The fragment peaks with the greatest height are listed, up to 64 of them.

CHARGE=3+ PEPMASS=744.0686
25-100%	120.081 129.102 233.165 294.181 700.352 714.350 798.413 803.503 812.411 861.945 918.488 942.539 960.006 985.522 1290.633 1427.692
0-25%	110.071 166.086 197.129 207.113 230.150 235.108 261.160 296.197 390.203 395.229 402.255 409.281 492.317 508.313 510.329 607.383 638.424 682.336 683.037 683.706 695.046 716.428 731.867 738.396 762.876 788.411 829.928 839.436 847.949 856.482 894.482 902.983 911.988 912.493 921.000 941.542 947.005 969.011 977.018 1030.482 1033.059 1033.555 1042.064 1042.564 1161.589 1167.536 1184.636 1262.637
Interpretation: FLEEATRVSQEHPVVLTKF
Match confidence: 0.99
Modifications: none
Calculated mass: 2229.1794 Da
Explained intensity: 71%
Bonds covered: 13 of 18
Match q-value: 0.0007
From protein: Carbamoyl-phosphate synthase [ammonia], mitochondrial (CPS1, P31327)
Precursor neutral mass: 2229.184 Da
Peak assignments: 110.071 [immonium H], 120.081 [immonium F], 166.086 [y1], 197.129 [int. PV], 230.150 [int. TK], 233.165 [a2], 261.160 [b2], 294.181 [y2], 296.197 [int. PVV], 390.203 [b3], 395.229 [y3], 402.255 [y7²⁺], 409.281 [int. PVVL], 508.313 [y4], 510.329 [int. PVVLT], 607.383 [y5], 638.424 [int. PVVLTK], 695.046 [y18³⁺], 714.350 [b12²⁺], 738.396 [p-NH3³⁺], 762.876 [b13²⁺], 803.503 [y7], 812.411 [b14²⁺], 856.482 [y15²⁺], 861.945 [b15²⁺], 911.988 [y16-H2O²⁺], 912.493 [y16-NH3²⁺], 918.488 [b16²⁺], 921.000 [y16²⁺], 960.006 [b17-H2O²⁺], 969.011 [b17²⁺], 985.522 [y17²⁺], 1033.059 [b18²⁺], 1033.555 [y18-NH3²⁺], 1042.064 [y18²⁺], 1042.564 [y18²⁺ M+1], 1161.589 [b10], 1262.637 [a11], 1290.633 [b11], 1427.692 [b12]

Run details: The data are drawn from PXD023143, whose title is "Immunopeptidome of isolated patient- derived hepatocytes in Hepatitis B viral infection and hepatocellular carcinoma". The sample under study is from Homo sapiens. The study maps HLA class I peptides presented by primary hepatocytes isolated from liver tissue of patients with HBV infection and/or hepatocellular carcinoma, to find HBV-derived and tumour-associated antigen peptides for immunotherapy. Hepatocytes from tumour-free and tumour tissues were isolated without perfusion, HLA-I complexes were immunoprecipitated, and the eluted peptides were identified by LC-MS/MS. Sample conditions: extract: HLA-I bound peptides (immunoprecipitation). Protease treatment was omitted before the peptides were measured. Mass spectrometer Orbitrap Fusion Lumos, fragmentation HCD.